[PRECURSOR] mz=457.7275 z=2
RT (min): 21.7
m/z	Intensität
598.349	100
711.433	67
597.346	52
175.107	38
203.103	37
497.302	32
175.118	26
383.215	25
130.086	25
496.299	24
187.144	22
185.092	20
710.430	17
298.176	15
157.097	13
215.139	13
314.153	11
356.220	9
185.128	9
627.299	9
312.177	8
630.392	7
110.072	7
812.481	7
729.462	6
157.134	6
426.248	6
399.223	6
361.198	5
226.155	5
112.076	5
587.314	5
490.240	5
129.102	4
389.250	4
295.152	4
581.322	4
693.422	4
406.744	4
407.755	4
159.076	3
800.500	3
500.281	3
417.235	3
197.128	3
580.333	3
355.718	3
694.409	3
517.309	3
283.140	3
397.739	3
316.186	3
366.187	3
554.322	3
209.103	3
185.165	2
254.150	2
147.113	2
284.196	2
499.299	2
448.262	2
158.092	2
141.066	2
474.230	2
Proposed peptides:
1. SSIHEWR [0.90]
Elemental formula: C40H59N13O12 | Monoisotopic mass: 913.4406 Da | Mass error: -0.2 ppm | Cleavages seen: 4 of 6 | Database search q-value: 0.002 | Protein match: Pre-mRNA-splicing factor CLF1 (A0A0F7SQ13) | Residues whose order the peaks leave open: S1-I3
Assignments: 175.118: y1+, 361.198: y2+, 490.240: y3+, 627.299: y4+, 314.153: y4++, 158.092: y1-NH3+, 110.072: immonium H
Likely interfering peptide: TTITIAHR [z=2] - 203.103: b2+, 312.177: y2+, 316.186: b3+, 383.215: y3+, 417.235: b4+, 496.299: y4+, 597.346: y5+, 710.430: y6+

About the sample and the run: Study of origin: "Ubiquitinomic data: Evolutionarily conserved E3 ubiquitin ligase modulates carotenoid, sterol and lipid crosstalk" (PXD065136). Organism(s): Phaffia rhodozyma. The sample: strain: CBS 6938; genotype: wild type; material: cells; time: 12 h culture; extract: K-ε-GG ubiquitin remnant peptide enrichment. Cleaved with trypsin. Acquired on Q Exactive HF-X with HCD.